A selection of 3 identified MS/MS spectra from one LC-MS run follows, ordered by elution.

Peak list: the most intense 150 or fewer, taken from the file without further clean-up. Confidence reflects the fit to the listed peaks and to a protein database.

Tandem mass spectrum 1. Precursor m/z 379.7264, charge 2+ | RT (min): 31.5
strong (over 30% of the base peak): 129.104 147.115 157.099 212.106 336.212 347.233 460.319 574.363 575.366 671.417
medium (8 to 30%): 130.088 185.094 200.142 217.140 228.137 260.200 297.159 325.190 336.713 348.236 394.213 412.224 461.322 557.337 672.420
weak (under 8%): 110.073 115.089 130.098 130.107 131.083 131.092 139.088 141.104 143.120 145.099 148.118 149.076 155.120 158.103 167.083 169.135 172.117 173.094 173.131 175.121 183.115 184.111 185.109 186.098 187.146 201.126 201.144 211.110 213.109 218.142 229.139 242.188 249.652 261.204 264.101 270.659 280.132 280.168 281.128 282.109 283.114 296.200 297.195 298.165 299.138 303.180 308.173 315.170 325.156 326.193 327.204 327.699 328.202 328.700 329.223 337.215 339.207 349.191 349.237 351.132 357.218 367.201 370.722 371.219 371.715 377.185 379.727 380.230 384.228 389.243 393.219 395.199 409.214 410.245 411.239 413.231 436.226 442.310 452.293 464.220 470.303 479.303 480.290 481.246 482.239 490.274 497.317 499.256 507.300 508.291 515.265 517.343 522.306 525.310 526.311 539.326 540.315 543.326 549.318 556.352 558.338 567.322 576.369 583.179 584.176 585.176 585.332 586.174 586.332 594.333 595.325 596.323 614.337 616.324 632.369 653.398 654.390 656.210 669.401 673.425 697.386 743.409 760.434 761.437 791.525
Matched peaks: 129.104 = y1-H2O, 130.088 = y1-NH3, 130.107 = y1-H2O+i, 147.115 = y1, 148.118 = y1+i, 157.099 = a2, 158.103 = a2+i, 167.083 = b2-H2O, 173.131 = int(IS-CO), 183.115 = int(IS-H2O), 184.111 = int(PN-CO), 185.094 = b2, 186.098 = b2+i, 200.142 = int(NI-CO), 201.126 = int(IS), 201.144 = int(NI-CO)+i, 212.106 = int(PN), 213.109 = int(PN)+i, 228.137 = int(NI), 229.139 = int(NI)+i, 242.188 = y2-H2O, 260.200 = y2, 261.204 = y2+i, 281.128 = b3-H2O, 282.109 = b3-NH3, 283.114 = b3-NH3+i, 297.159 = int(NIS-H2O), 298.165 = int(NIS-H2O)+i, 299.138 = b3, 315.170 = int(NIS), 325.190 = int(PNI), 326.193 = int(PNI)+i, 327.204 = y6-H2O^2, 327.699 = y6-NH3^2, 328.202 = y6-NH3^2+i, 329.223 = y3-H2O, 336.212 = y6^2, 336.713 = y6^2+i, 337.215 = y6^2+2i, 347.233 = y3, 348.236 = y3+i, 349.237 = y3+2i, 370.722 = precursor-H2O^2, 371.219 = precursor-NH3^2, 379.727 = precursor^2, 380.230 = precursor^2+i, 384.228 = a4, 394.213 = b4-H2O, 395.199 = b4-NH3, 412.224 = b4, 413.231 = b4+i, 442.310 = y4-H2O, 460.319 = y4, 461.322 = y4+i, 481.246 = b5-H2O, 499.256 = b5, 525.310 = int(PNISL), 526.311 = int(PNISL)+i, 556.352 = y5-H2O, 557.337 = y5-NH3, 558.338 = y5-NH3+i, 574.363 = y5, 575.366 = y5+i, 576.369 = y5+2i, 594.333 = b6-H2O, 654.390 = y6-NH3, 671.417 = y6, 672.420 = y6+i, 673.425 = y6+2i
ID: SPNISLK
Probability correct: 99%
Alternatives: -

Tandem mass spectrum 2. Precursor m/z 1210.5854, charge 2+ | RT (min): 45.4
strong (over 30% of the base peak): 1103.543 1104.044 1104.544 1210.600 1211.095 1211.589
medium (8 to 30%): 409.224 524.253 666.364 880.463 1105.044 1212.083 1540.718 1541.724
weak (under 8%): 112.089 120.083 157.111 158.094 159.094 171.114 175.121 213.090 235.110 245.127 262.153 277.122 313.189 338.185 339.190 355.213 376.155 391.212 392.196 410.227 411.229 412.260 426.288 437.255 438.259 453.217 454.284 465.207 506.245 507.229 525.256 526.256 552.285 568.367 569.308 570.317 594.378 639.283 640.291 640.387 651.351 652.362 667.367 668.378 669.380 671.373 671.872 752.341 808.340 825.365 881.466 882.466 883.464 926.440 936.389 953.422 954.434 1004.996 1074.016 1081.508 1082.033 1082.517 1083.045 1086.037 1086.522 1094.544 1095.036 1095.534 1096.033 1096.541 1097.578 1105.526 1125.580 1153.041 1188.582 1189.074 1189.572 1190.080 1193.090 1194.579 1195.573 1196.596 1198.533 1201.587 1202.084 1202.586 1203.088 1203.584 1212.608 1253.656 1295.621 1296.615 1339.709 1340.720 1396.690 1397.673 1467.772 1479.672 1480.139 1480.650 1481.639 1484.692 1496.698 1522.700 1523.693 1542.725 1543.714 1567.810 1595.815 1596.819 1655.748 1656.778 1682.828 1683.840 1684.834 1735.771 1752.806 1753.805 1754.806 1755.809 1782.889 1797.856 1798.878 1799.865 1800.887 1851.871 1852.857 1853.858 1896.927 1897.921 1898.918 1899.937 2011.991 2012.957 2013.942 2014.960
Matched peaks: 112.089 = R-NH3 immonium, 120.083 = F immonium, 157.111 = y1-H2O, 158.094 = y1-NH3, 159.094 = W immonium, 175.121 = y1, 213.090 = int(DP), 235.110 = int(FS), 245.127 = y2-NH3, 262.153 = y2, 355.213 = int(PTR), 391.212 = y3-H2O, 392.196 = y3-NH3, 409.224 = y3, 410.227 = y3+i, 411.229 = y3+2i, 454.284 = int(PTRV), 506.245 = y4-H2O, 507.229 = y4-NH3, 524.253 = y4, 525.256 = y4+i, 526.256 = y4+2i, 552.285 = b5-NH3, 569.308 = b5, 639.283 = y5, 640.291 = y5+i, 651.351 = b6-NH3, 666.364 = int(PTRVPD), 667.367 = int(PTRVPD)+i, 808.340 = y6-NH3, 825.365 = y6, 880.463 = b8, 881.466 = b8+i, 882.466 = b8+2i, 883.464 = b8+3i, 926.440 = y16^2, 936.389 = y7-NH3, 953.422 = y7, 954.434 = y7+i, 1094.544 = y19-H2O^2, 1095.036 = y19-NH3^2, 1095.534 = y19-NH3^2+i, 1096.033 = y19-NH3^2+2i, 1096.541 = y19-NH3^2+3i, 1103.543 = y19^2, 1104.044 = y19^2+i, 1104.544 = y19^2+2i, 1105.044 = y19^2+3i, 1201.587 = precursor-H2O^2, 1202.084 = precursor-H2O^2+i, 1202.586 = precursor-H2O^2+2i, 1203.088 = precursor-H2O^2+3i, 1295.621 = y10, 1339.709 = b13, 1340.720 = b13+i, 1467.772 = b14, 1522.700 = y13-H2O, 1523.693 = y13-H2O+i, 1540.718 = y13, 1541.724 = y13+i, 1542.725 = y13+2i, 1595.815 = b15, 1596.819 = b15+i, 1655.748 = y14, 1735.771 = y15-NH3, 1752.806 = y15, 1753.805 = y15+i, 1754.806 = y15+2i, 1755.809 = y15+3i, 1851.871 = y16, 1896.927 = b17, 1897.921 = b17+i, 1898.918 = b17+2i, 1899.937 = b17+3i
ID: VDPTRVPDGSTTLQQWDDFSR
Probability correct: 99%
Alternatives: -

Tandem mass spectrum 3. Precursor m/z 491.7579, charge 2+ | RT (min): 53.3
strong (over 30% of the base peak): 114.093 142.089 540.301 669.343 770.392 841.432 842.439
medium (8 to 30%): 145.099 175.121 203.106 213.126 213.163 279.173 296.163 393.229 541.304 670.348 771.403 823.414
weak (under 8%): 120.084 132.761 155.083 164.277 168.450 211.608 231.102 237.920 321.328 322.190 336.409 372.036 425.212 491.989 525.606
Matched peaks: 114.093 = a1, 120.084 = F immonium, 142.089 = b1, 175.121 = y1, 203.106 = int(TE-CO), 213.126 = b2, 231.102 = int(TE), 296.163 = b3-H2O, 322.190 = y2, 393.229 = y3, 425.212 = b4-H2O, 540.301 = y4, 541.304 = y4+i, 669.343 = y5, 670.348 = y5+i, 770.392 = y6, 823.414 = y7-H2O, 841.432 = y7, 842.439 = y7+i
ID: [Acetyl]-VATEFAFR
Probability correct: 99%
Alternatives: -

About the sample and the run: Sample species: Homo sapiens. Enzyme: trypsin. MS2 fragmentation method: HCD.